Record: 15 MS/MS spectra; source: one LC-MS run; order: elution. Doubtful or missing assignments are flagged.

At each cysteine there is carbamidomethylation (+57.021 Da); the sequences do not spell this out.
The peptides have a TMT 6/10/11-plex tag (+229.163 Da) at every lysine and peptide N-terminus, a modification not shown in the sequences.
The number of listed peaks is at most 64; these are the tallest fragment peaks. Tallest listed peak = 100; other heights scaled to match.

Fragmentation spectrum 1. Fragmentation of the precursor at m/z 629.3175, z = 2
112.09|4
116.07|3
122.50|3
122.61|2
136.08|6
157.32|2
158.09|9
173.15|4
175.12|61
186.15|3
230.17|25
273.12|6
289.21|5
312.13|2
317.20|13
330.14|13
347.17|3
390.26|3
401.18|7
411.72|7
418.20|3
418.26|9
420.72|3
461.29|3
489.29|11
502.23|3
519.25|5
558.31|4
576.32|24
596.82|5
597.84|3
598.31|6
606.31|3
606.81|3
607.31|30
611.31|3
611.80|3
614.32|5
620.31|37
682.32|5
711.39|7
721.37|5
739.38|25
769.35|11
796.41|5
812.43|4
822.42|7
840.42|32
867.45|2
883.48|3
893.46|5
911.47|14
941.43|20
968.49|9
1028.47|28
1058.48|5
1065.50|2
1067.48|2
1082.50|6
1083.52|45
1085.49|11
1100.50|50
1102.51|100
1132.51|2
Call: STASYTAGDR
Chance of being right: 0.99
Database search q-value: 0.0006; Precursor neutral mass: 1256.620 Da
Fragment annotation: 112.09 -> immonium R-17, 136.08 -> immonium Y, 158.09 -> y1-17, 175.12 -> y1, 230.17 -> tag ion, 273.12 -> y2-17, 289.21 -> a1, 317.20 -> b1, 330.14 -> y3-17, 347.17 -> y3, 390.26 -> a2, 401.18 -> y4-17, 418.20 -> y4, 461.29 -> a3, 489.29 -> b3, 502.23 -> y5-17, 519.25 -> y5, 558.31 -> b4-18, 576.32 -> b4, 620.31 -> precursor-18^2, 682.32 -> y6, 711.39 -> a5, 721.37 -> b5-18, 739.38 -> b5, 769.35 -> y7, 822.42 -> b6-18, 893.46 -> b7-18, 911.47 -> b7, 941.43 -> y9, 968.49 -> b8, 1083.52 -> b9

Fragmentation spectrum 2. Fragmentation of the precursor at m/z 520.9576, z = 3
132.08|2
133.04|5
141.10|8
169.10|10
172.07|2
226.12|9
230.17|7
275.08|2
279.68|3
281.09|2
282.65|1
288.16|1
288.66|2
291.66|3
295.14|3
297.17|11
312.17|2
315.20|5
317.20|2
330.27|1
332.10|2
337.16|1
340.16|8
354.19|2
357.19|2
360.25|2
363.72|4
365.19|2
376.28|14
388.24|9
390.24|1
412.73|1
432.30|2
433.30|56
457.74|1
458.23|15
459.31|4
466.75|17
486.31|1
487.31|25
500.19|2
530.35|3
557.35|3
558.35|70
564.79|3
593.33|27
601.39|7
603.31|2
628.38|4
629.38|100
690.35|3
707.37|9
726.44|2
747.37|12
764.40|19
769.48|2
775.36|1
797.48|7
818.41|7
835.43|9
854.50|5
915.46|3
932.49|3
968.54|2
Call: SAVAAPAGNCGK
Chance of being right: 0.99
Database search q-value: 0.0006; Precursor neutral mass: 1559.851 Da
Fragment annotation: 133.04 -> immonium C(cam), 141.10 -> internal AP-28, 169.10 -> internal AP, 172.07 -> internal GN, 226.12 -> internal PAG, 230.17 -> tag ion, 275.08 -> internal NC, 288.66 -> y3-17^2, 297.17 -> y3^2, 317.20 -> b1, 332.10 -> internal GNC, 340.16 -> internal PAGN, 354.19 -> y4^2, 360.25 -> a2, 376.28 -> y1, 388.24 -> b2, 433.30 -> y2, 458.23 -> y7-17^2, 459.31 -> a3, 466.75 -> y7^2, 487.31 -> b3, 500.19 -> internal PAGNC, 530.35 -> a4, 558.35 -> b4, 593.33 -> y3, 601.39 -> a5, 629.38 -> b5, 690.35 -> y4-17, 707.37 -> y4, 726.44 -> b6, 747.37 -> y5-17, 764.40 -> y5, 769.48 -> a7, 797.48 -> b7, 818.41 -> y6-17, 835.43 -> y6, 854.50 -> b8, 915.46 -> y7-17, 932.49 -> y7, 968.54 -> b9

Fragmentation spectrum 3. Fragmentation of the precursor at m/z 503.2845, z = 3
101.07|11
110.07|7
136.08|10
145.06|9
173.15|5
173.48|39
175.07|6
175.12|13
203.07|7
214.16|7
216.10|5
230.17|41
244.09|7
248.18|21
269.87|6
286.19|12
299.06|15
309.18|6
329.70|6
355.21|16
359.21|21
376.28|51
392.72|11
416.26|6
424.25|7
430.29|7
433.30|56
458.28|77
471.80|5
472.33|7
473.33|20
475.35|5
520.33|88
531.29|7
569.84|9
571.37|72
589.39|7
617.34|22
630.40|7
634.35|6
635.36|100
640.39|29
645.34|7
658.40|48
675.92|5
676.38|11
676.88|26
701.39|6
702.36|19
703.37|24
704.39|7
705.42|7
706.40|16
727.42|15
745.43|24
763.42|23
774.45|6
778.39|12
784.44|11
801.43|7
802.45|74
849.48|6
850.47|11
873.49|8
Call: unknown
Precursor neutral mass: 1506.832 Da

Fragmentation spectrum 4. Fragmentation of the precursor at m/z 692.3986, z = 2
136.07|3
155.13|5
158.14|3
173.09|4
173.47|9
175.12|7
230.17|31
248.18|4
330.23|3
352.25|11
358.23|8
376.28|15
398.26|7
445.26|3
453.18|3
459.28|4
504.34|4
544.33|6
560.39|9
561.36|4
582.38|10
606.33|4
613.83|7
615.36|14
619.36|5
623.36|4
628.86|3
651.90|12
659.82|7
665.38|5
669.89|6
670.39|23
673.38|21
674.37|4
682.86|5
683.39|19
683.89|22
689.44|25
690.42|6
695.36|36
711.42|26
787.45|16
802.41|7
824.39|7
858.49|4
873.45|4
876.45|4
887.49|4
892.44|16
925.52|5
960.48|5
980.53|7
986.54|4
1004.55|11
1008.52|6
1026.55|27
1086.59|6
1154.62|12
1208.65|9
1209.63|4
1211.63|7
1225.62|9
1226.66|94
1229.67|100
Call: none found
Precursor neutral mass: 1382.783 Da

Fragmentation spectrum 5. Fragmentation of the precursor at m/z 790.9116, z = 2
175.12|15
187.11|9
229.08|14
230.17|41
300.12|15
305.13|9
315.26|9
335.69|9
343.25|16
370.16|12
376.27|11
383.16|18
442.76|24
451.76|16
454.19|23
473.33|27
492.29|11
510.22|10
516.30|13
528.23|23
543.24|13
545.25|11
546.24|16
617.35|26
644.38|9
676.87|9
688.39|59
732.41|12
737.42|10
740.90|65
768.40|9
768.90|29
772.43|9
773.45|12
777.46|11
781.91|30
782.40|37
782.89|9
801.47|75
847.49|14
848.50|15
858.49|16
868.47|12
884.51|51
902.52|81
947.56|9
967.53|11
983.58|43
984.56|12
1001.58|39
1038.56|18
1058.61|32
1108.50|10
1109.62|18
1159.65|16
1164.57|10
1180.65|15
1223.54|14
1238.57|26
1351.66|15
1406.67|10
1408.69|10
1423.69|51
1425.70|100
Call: LAETQAASM(diox)IER
Chance of being right: 0.40
Precursor neutral mass: 1579.809 Da
Fragment annotation: 175.12 -> y1, 230.17 -> tag ion, 315.26 -> a1, 343.25 -> b1, 644.38 -> b4, 772.43 -> b5, 781.91 -> precursor-18^2, 782.40 -> precursor-17^2, 1164.57 -> b9, 1238.57 -> y11

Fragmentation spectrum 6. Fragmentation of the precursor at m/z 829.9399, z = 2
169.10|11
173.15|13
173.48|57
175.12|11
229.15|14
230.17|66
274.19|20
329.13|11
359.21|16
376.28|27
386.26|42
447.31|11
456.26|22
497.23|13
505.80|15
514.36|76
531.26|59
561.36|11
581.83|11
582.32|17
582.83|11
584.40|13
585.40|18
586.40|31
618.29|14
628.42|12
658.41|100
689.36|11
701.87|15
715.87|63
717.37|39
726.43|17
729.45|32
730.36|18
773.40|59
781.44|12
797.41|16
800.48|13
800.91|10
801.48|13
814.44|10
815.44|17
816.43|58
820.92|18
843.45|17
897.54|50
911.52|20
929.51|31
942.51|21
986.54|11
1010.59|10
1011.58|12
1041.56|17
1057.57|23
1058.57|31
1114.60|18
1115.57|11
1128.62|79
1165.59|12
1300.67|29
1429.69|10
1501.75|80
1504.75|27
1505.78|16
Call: EGDSVVIGQCRPL
Chance of being right: 0.99
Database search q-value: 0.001; Precursor neutral mass: 1657.865 Da
Fragment annotation: 229.15 -> y2, 230.17 -> tag ion, 359.21 -> b1, 531.26 -> b3, 618.29 -> b4, 689.36 -> a5, 715.87 -> b11^2, 717.37 -> b5, 730.36 -> y6, 816.43 -> b6, 820.92 -> precursor-18^2, 843.45 -> y7, 911.52 -> b7-18, 929.51 -> b7, 942.51 -> y8, 986.54 -> b8, 1114.60 -> b9, 1128.62 -> y10, 1300.67 -> y12

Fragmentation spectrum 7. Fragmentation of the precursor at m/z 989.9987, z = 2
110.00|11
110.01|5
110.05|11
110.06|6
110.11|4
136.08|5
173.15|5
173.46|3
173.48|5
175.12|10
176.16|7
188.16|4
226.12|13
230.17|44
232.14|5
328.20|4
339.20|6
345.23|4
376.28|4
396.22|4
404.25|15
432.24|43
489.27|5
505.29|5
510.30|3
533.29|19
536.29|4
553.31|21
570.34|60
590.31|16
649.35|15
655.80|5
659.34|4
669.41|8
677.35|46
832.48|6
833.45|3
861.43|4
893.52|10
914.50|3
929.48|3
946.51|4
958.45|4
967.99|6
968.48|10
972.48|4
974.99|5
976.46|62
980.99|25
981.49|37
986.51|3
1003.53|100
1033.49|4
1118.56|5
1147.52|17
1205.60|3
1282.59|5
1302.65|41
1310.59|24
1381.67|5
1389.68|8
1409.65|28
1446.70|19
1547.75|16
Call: W(ox)TGSPSDGNYVPQLGR
Chance of being right: 0.90
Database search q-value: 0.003; Precursor neutral mass: 1977.983 Da
Fragment annotation: 136.08 -> immonium Y, 175.12 -> y1, 226.12 -> internal PQ, 230.17 -> tag ion, 232.14 -> y2, 328.20 -> y3-17, 339.20 -> internal PQL, 345.23 -> y3, 396.22 -> internal PQLG, 404.25 -> a1, 432.24 -> b1, 505.29 -> a2, 533.29 -> b2, 553.31 -> y5-17, 570.34 -> y5, 590.31 -> b3, 649.35 -> a4, 659.34 -> b4-18, 669.41 -> y6, 677.35 -> b4, 832.48 -> y7, 861.43 -> b6, 929.48 -> y8-17, 946.51 -> y8, 958.45 -> b7-18, 976.46 -> b7, 980.99 -> precursor-18^2, 981.49 -> precursor-17^2, 986.51 -> y9-17, 1003.53 -> y9, 1118.56 -> y10, 1147.52 -> b9, 1205.60 -> y11, 1282.59 -> a10, 1302.65 -> y12, 1310.59 -> b10, 1389.68 -> y13, 1409.65 -> b11, 1446.70 -> y14, 1547.75 -> y15

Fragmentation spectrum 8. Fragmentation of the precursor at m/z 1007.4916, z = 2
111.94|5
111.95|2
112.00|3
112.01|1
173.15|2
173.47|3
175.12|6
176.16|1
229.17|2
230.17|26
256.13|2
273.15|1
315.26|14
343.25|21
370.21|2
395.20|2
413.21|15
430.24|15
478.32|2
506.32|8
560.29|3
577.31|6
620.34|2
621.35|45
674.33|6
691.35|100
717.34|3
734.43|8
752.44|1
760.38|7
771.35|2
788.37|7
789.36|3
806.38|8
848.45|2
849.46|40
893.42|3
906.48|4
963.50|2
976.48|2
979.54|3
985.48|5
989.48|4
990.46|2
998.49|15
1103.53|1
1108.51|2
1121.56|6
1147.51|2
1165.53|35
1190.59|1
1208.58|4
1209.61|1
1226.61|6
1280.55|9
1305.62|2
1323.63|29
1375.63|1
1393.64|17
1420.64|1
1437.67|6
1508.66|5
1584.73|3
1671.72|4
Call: IYDLDGTNSN(deam)NFPGTR
Chance of being right: 0.99
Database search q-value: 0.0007; Precursor neutral mass: 2012.969 Da
Fragment annotation: 175.12 -> y1, 230.17 -> tag ion, 256.13 -> internal PGT, 315.26 -> a1, 343.25 -> b1, 413.21 -> y4-17, 430.24 -> y4, 478.32 -> a2, 506.32 -> b2, 560.29 -> y5-17, 577.31 -> y5, 621.35 -> b3, 674.33 -> y6-17, 691.35 -> y6, 734.43 -> b4, 788.37 -> y7-18, 789.36 -> y7-17, 806.38 -> y7, 849.46 -> b5, 893.42 -> y8, 906.48 -> b6, 998.49 -> precursor-18^2, 1108.51 -> y10, 1121.56 -> b8, 1147.51 -> y11-18, 1165.53 -> y11, 1190.59 -> b9-18, 1280.55 -> y12, 1305.62 -> b10-18, 1323.63 -> b10, 1375.63 -> y13-18, 1393.64 -> y13, 1420.64 -> b11-17, 1437.67 -> b11, 1508.66 -> y14, 1584.73 -> b12, 1671.72 -> y15

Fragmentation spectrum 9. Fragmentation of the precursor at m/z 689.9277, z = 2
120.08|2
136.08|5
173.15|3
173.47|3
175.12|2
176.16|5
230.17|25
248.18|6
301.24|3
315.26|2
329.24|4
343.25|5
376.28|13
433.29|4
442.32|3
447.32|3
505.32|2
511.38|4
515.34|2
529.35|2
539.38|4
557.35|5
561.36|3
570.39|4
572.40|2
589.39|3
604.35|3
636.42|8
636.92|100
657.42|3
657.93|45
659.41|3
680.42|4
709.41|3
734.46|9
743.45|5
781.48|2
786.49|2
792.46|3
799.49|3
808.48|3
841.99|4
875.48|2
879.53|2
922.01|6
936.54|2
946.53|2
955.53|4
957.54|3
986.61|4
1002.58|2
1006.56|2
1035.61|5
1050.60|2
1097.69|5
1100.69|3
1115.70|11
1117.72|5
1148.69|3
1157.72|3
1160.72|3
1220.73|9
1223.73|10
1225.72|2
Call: LVQVTMTK at M+1
Chance of being right: 0.55
Precursor neutral mass: 1377.841 Da (M+1 peak)
Fragment annotation: 230.17 -> tag ion, 315.26 -> a1, 343.25 -> b1, 376.28 -> y1, 442.32 -> b2, 680.42 -> precursor-18^2, 709.41 -> y4, 808.48 -> y5, 936.54 -> y6, 1002.58 -> b7, 1035.61 -> y7

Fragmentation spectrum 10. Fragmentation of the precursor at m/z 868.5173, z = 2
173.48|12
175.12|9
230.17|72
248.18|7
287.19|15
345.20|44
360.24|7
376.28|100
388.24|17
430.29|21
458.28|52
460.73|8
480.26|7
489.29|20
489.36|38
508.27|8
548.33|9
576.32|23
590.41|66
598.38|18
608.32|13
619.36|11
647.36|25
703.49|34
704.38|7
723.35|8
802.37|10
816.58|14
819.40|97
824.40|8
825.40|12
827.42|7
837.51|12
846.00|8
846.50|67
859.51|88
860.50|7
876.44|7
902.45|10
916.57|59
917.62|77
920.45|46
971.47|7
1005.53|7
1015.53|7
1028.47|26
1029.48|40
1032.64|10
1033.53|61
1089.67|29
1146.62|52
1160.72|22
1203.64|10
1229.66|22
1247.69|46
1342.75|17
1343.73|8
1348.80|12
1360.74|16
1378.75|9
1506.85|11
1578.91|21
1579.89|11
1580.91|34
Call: GTTSAGDTLLTIK
Chance of being right: 0.99
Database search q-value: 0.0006; Precursor neutral mass: 1735.020 Da
Fragment annotation: 230.17 -> tag ion, 287.19 -> b1, 360.24 -> a2, 376.28 -> y1, 388.24 -> b2, 489.29 -> b3, 489.36 -> y2, 548.33 -> a4, 576.32 -> b4, 590.41 -> y3, 619.36 -> a5, 647.36 -> b5, 703.49 -> y4, 704.38 -> b6, 816.58 -> y5, 819.40 -> b7, 859.51 -> precursor-18^2, 902.45 -> b8-18, 917.62 -> y6, 920.45 -> b8, 1015.53 -> b9-18, 1032.64 -> y7, 1033.53 -> b9, 1089.67 -> y8, 1146.62 -> b10, 1160.72 -> y9, 1229.66 -> b11-18, 1247.69 -> b11, 1342.75 -> b12-18, 1348.80 -> y11, 1360.74 -> b12

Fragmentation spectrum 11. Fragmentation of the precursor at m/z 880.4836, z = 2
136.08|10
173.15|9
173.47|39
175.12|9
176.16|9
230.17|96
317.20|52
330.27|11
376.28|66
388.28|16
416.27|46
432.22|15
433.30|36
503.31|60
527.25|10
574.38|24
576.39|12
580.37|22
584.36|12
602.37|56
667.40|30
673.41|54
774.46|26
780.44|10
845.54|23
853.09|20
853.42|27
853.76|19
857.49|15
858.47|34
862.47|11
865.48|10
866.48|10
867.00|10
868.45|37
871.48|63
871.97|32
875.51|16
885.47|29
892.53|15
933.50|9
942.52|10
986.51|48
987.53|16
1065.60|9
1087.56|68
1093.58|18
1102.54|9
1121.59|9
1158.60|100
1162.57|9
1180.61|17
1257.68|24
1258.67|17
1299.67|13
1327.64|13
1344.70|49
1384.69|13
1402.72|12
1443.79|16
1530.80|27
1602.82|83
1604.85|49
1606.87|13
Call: SVSVATTW(diox)SFGK
Chance of being right: 0.90
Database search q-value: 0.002; Precursor neutral mass: 1758.953 Da
Fragment annotation: 230.17 -> tag ion, 317.20 -> b1, 376.28 -> y1, 388.28 -> a2, 416.27 -> b2, 433.30 -> y2, 503.31 -> b3, 574.38 -> a4, 580.37 -> y3, 584.36 -> b4-18, 602.37 -> b4, 667.40 -> y4, 673.41 -> b5, 774.46 -> b6, 857.49 -> b7-18, 868.45 -> y5-17, 871.48 -> precursor-18^2, 871.97 -> precursor-17^2, 875.51 -> b7, 885.47 -> y5, 986.51 -> y6, 1087.56 -> y7, 1093.58 -> b8, 1158.60 -> y8, 1180.61 -> b9, 1257.68 -> y9, 1344.70 -> y10, 1384.69 -> b11, 1443.79 -> y11

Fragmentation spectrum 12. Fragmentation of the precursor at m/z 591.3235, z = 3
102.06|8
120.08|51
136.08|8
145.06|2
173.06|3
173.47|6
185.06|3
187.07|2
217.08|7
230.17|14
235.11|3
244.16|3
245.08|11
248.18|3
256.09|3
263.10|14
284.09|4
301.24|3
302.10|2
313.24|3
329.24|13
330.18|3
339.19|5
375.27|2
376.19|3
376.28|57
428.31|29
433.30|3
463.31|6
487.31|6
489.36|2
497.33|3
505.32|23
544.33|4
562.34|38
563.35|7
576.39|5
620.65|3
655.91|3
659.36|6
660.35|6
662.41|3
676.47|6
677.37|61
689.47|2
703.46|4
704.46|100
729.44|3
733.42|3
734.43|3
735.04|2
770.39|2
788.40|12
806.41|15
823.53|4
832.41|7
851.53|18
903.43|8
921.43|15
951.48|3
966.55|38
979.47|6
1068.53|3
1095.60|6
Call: VVYLFDEN(deam)GEK
Chance of being right: 0.99
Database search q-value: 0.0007; Precursor neutral mass: 1770.949 Da
Fragment annotation: 102.06 -> immonium E, 120.08 -> immonium F, 136.08 -> immonium Y, 145.06 -> internal N(deam)G-28, 173.06 -> internal N(deam)G, 187.07 -> internal GE, 217.08 -> internal DE-28, 230.17 -> tag ion, 235.11 -> internal FD-28, 244.16 -> y2-18^2, 245.08 -> internal DE, 263.10 -> internal FD, 284.09 -> internal EN(deam)G-18, 301.24 -> a1, 302.10 -> internal EN(deam)G, 329.24 -> b1, 330.18 -> y4-18^2, 339.19 -> y4^2, 376.19 -> internal LFD, 376.28 -> y1, 428.31 -> b2, 487.31 -> y2-18, 505.32 -> y2, 544.33 -> y3-18, 562.34 -> y3, 659.36 -> y4-18, 677.37 -> y4, 704.46 -> b4, 788.40 -> y5-18, 806.41 -> y5, 823.53 -> a5, 851.53 -> b5, 903.43 -> y6-18, 921.43 -> y6, 966.55 -> b6, 1095.60 -> b7

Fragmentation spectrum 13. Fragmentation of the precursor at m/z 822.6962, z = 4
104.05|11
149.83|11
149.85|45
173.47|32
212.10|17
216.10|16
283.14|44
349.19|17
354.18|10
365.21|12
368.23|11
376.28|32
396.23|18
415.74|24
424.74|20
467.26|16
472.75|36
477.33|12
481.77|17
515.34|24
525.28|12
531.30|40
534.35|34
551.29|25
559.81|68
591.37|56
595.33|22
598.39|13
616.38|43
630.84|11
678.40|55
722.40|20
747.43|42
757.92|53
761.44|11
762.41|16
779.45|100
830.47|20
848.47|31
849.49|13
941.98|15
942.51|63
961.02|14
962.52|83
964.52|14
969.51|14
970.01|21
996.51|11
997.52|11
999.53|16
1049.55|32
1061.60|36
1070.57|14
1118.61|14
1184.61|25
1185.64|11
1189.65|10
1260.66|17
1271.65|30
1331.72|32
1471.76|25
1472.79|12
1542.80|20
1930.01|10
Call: TALTMTNVGAAAP(ox)NAIASLSNQYTSGGTK at M+3
Chance of being right: 0.90
Precursor neutral mass: 3286.756 Da (M+3 peak)
Fragment annotation: 104.05 -> immonium M, 216.10 -> internal TN, 376.28 -> y1, 477.33 -> y2, 515.34 -> b3, 534.35 -> y3, 591.37 -> y4, 616.38 -> b4, 678.40 -> y5, 747.43 -> b5, 761.44 -> y6-18, 779.45 -> y6, 830.47 -> b6-18, 848.47 -> b6, 942.51 -> y7, 962.52 -> b7, 1061.60 -> b8, 1070.57 -> y8, 1118.61 -> b9, 1184.61 -> y9, 1189.65 -> b10, 1271.65 -> y10, 1331.72 -> b12, 1471.76 -> y12, 1542.80 -> y13

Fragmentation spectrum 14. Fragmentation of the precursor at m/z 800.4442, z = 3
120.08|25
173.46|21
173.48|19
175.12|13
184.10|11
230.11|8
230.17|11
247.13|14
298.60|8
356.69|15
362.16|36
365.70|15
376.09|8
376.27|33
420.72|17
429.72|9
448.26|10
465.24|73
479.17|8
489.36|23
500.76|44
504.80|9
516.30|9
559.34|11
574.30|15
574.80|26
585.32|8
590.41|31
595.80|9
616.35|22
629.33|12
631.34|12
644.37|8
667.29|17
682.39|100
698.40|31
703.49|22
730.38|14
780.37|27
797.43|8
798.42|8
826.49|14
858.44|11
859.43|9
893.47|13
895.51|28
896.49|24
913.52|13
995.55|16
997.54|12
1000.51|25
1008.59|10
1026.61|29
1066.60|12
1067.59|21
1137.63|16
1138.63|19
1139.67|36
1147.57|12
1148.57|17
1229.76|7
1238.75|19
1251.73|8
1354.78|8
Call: APCATQAAFLAAVVDPEAPLR at M+2
Chance of being right: 0.90
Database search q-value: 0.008; Precursor neutral mass: 2398.311 Da (M+2 peak)
Fragment annotation: 120.08 -> immonium F, 175.12 -> y1, 629.33 -> b4, 682.39 -> y6, 730.38 -> b5, 780.37 -> y7-17, 797.43 -> y7, 858.44 -> b6, 896.49 -> y8, 995.55 -> y9, 1000.51 -> b8, 1066.60 -> y10, 1137.63 -> y11, 1138.63 -> y11 13C, 1147.57 -> b9, 1148.57 -> b9 13C

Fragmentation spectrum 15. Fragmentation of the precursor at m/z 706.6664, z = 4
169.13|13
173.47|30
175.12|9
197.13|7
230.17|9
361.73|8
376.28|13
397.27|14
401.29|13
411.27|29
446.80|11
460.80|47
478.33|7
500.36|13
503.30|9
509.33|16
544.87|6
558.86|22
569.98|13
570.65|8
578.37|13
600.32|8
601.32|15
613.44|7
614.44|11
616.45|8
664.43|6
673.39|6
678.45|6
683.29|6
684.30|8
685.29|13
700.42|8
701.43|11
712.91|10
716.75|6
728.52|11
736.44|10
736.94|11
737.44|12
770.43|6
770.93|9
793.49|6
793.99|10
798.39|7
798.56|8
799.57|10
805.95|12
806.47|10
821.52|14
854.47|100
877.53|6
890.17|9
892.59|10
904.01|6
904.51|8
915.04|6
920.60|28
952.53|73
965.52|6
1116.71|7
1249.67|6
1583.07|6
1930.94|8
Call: RAPAPVVPVPADALLEVAEVTTK with a sodium ion in place of a proton (+21.982 Da) (unlocalised)
Chance of being right: 0.90
Precursor neutral mass: 2822.636 Da
Fragment annotation: 169.13 -> internal PV-28, 197.13 -> internal PV, 230.17 -> tag ion, 361.73 -> b5^2, 376.28 -> y1, 411.27 -> b6^2, 460.80 -> b7^2, 509.33 -> b8^2, 558.86 -> b9^2, 578.37 -> y3, 700.42 -> b12^2, 712.91 -> y11^2, 770.43 -> y12^2, 770.93 -> y12^2 13C, 805.95 -> y13^2, 806.47 -> y5, 821.52 -> b6, 854.47 -> y14^2, 877.53 -> y6, 892.59 -> a7, 904.01 -> y15^2, 904.51 -> y15^2 13C, 920.60 -> b7, 952.53 -> y16^2, 1116.71 -> b9

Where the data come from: The sample under study is from Chlamydomonas reinhardtii. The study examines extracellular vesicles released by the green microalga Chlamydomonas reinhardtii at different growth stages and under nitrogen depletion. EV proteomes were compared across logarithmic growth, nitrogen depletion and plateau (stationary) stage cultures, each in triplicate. Experimental condition: material: extracellular vesicles from culture medium. The peptides result from digestion with trypsin. MS2 spectra: HCD, acquired on Orbitrap Fusion.